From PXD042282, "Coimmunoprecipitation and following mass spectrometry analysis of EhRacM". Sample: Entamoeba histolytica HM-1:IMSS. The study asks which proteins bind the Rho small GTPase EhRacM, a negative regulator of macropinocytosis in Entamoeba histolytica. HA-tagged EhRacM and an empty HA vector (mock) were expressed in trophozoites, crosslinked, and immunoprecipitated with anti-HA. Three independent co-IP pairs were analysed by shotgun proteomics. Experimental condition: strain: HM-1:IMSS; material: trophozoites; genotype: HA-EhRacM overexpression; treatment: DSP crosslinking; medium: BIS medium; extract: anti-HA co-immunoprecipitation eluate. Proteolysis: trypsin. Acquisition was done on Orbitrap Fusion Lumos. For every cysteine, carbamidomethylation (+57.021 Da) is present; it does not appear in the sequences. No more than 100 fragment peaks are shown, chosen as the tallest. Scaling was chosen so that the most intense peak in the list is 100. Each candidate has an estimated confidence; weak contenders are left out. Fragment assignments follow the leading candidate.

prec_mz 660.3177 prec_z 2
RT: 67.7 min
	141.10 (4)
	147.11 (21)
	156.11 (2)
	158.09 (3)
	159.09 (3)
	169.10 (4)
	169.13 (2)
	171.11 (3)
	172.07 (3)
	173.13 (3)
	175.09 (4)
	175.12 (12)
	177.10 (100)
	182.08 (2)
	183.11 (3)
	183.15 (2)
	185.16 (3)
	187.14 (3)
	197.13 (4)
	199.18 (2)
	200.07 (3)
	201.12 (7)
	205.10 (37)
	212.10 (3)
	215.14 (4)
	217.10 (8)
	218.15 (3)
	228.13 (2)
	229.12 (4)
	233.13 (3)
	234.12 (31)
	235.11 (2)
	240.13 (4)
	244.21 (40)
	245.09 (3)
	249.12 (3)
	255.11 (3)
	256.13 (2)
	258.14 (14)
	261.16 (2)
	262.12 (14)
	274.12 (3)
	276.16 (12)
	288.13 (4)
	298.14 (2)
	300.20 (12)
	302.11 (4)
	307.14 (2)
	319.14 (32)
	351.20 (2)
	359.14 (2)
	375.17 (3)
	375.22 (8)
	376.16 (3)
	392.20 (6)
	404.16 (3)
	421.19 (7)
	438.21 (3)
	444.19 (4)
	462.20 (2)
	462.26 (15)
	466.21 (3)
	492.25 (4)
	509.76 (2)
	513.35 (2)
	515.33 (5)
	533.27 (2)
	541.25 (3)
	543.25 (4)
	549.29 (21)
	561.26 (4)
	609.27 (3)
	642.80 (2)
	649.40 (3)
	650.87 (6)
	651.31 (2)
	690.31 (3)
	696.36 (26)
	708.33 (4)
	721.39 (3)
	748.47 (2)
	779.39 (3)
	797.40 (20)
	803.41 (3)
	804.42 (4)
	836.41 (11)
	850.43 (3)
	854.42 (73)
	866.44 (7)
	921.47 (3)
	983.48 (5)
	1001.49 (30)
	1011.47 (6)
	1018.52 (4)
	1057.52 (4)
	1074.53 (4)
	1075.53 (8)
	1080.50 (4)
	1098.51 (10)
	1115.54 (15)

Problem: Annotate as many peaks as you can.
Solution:
147.11 → y1 +K
276.16 → y2 +E
375.22 → y3 +V
462.26 → y4 +S
549.29 → y5 +S
696.36 → y6 +F
797.40 → y7 +T
854.42 → y8 +G
1001.49 → y9 +F
1115.54 → y10 +N
205.10 → b2 +GF
319.14 → b3 +N
466.21 → b4 +F
258.14 → y2-H2O
779.39 → y7-H2O
836.41 → y8-H2O
983.48 → y9-H2O
492.25 → y9-H2O^2+
1098.51 → y10-NH3
302.11 → b3-NH3
177.10 → a2
438.21 → a4
651.31 → precursor-H2O^2+
201.12 → VE-CO internal
217.10 → FS-H2O internal
229.12 → VE internal
234.12 → FN-CO internal
235.11 → FS internal
249.12 → TF internal
262.12 → FN internal

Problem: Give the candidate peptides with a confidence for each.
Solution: GFNFGTFSSVEK
ID confidence: near certain

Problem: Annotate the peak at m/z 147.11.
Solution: The peak at m/z 147.11 is y1: the last residue (K), charge 1+.